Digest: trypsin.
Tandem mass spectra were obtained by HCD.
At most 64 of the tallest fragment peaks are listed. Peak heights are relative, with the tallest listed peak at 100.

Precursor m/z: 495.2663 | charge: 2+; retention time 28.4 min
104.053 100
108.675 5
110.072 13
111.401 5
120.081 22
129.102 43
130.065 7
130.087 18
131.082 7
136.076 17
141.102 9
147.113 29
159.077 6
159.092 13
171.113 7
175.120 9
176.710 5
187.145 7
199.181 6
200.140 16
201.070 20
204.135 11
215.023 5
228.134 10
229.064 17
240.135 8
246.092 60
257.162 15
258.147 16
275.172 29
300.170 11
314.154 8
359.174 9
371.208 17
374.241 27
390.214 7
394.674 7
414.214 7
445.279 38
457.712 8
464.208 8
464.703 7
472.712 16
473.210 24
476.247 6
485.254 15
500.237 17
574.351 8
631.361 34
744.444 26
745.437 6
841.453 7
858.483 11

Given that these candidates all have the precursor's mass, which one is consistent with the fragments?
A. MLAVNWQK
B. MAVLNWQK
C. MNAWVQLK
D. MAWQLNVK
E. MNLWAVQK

MNLWAVQK, choice E. Matched b and y ions per candidate: 3 for A, 3 for B, 4 for C, 2 for D and 9 for E.

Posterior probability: 0.99
Peak identities: 104.05 immonium M; 129.10 y1-H2O; 130.09 y1-NH3; 147.11 y1; 159.09 immonium W; 171.11 internal AV; 200.14 internal NL-CO; 228.13 internal NL; 229.06 b2-NH3; 246.09 b2; 257.16 y2-H2O; 258.15 y2-NH3; 275.17 y2; 300.17 internal LW; 359.17 b3; 371.21 internal LWA; 374.24 y3; 414.21 internal NLW; 445.28 y4; 485.25 internal NLWA; 631.36 y5; 744.44 y6; 841.45 y7-NH3; 858.48 y7